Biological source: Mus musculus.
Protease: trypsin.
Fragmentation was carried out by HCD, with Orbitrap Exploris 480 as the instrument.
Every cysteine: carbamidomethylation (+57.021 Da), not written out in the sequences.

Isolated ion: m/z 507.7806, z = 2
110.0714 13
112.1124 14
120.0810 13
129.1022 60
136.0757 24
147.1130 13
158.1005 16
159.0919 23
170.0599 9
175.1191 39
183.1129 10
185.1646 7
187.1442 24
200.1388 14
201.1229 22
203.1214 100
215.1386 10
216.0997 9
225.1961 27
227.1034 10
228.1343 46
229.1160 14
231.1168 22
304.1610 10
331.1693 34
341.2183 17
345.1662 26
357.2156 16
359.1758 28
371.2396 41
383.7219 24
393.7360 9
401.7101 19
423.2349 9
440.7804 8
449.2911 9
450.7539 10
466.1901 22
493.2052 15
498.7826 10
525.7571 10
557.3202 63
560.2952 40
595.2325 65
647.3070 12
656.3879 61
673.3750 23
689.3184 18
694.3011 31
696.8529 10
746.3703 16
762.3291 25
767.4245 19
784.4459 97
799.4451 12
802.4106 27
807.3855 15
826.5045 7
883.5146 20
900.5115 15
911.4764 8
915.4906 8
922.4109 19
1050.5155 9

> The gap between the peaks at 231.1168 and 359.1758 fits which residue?
Taking the difference yields 128.0590, in agreement with glutamine (Q), residue mass 128.0586.

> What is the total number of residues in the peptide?
Its length is 8 residues.

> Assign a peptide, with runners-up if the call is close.
MVQVWPVR (0.99)

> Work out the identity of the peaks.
{"W immonium": 159.09, "y1": 175.12, "a2": 203.12, "b2": 231.12, "b3": 359.18, "y3": 371.24, "y4": 557.32, "y5": 656.39, "y6-NH3": 767.42, "y6": 784.45, "y7": 883.51}